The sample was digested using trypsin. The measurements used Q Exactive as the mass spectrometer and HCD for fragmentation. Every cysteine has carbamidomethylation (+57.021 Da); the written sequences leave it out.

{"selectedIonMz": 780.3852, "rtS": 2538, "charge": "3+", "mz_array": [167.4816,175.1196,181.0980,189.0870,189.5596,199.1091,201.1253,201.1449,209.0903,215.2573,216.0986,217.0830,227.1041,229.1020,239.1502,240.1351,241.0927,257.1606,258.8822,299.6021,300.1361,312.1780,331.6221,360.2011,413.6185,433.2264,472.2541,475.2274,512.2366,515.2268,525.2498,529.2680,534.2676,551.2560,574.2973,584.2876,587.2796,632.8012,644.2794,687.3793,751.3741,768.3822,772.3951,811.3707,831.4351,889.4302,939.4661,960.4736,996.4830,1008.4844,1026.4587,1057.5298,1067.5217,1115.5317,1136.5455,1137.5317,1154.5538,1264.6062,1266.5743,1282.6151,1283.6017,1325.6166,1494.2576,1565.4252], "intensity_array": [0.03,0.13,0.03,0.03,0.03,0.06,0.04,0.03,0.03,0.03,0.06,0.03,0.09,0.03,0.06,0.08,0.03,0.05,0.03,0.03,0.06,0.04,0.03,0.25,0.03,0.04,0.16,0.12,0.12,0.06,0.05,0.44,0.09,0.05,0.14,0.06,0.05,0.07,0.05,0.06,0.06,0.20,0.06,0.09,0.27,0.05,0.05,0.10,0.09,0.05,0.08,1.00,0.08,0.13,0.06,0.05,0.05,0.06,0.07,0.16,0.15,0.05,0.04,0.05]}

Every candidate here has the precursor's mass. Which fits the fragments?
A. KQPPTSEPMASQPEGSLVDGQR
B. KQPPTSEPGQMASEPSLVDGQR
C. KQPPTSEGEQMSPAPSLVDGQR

A: KQPPTSEPMASQPEGSLVDGQR.

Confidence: near certain
Labelled peaks: y1 at 175.1196 | y3 at 360.2011 | y4 at 475.2274 | y5 at 574.2973 | y6 at 687.3793 | y8 at 831.4351 | y9 at 960.4736 | y10 at 1057.5298 | y10 2+ at 529.2680 | b2 at 257.1606 | b8 2+ at 433.2264 | b9 at 996.4830 | b10 at 1067.5217 | b10 2+ at 534.2676 | b11 at 1154.5538 | b12 at 1282.6151 | y11-H2O 2+ at 584.2876 | b2-H2O at 239.1502 | b2-NH3 at 240.1351 | b11-H2O at 1136.5455 | b11-NH3 at 1137.5317 | b12-H2O at 1264.6062 | b12-H2O 2+ at 632.8012 | int. PT-H2O at 181.0980 | int. TS at 189.0870 | int. PT at 199.1091 | int. SL at 201.1253 | int. SQ at 216.0986 | int. SE at 217.0830 | int. EP at 227.1041 | int. PM at 229.1020 | int. PMA at 300.1361 | int. PPTSE at 512.2366 | int. PMASQ at 515.2268